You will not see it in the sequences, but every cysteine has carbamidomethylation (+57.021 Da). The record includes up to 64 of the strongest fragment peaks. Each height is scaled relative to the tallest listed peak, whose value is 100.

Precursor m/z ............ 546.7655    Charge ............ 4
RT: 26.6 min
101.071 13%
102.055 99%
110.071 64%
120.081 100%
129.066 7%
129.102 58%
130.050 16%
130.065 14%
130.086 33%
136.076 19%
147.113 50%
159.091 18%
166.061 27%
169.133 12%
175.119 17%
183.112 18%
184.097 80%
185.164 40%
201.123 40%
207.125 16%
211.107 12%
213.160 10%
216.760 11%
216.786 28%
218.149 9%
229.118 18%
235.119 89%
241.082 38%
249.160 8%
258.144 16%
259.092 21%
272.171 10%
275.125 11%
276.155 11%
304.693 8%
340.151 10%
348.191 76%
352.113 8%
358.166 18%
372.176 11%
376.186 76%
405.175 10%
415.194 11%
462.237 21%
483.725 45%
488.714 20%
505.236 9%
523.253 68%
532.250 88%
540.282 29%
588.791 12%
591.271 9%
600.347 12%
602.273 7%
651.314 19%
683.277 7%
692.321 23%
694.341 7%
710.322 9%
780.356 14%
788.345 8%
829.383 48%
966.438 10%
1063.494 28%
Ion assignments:
y1 +K	147.113
y2 +E	276.155
y3 +W	462.237
y4 +E	591.271
y5 +T	692.321
y6 +H	829.383
y6²⁺	415.194
y7 +H	966.438
y7²⁺	483.725
y8 +P	1063.494
y8²⁺	532.250
y9²⁺ +I	588.791
b2 +K[Succinyl]F	376.186
b3 +F	523.253
b4 +Q	651.314
b5 +E	780.356
y1-H2O	129.102
y1-NH3	130.086
y2-H2O	258.144
y11-NH3²⁺	694.341
a1	201.123
a2	348.191
internal VI-CO	185.164
internal PH-CO	207.125
internal EV-H2O	211.107
internal VI	213.160
internal EV	229.118
internal PH	235.119
internal EE-H2O	241.082
internal EE	259.092
internal HH	275.125
internal PHH	372.176
internal FQE	405.175
internal PHHTEW	788.345
immonium Q	101.071
immonium E	102.055
immonium H	110.071
immonium F	120.081
immonium W	159.091
ID: K[Succinyl]FFQEEVIPHHTEWEK [99%]
Elemental formula: C102H142N24O30
Calculated monoisotopic mass: 2183.0324 Da
Precursor error: +0.2 ppm
Matched intensity: 76%
Source protein: Long-chain specific acyl-CoA dehydrogenase, mitochondrial (Acadl, P51174)
Neutral mass: 2183.033 Da
Order not shown by the fragments: K1-F2, E6-V7

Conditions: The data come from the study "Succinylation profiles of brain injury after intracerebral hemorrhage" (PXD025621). Source organism: Mus musculus. Recorded for this sample: strain: C57BL/6; material: brain tissue; treatment: sham (saline injection); time: 3 days after surgery; extract: succinyllysine-enriched peptides. The proteins were cleaved with trypsin. Fragment spectra were generated by HCD and measured on Q Exactive HF.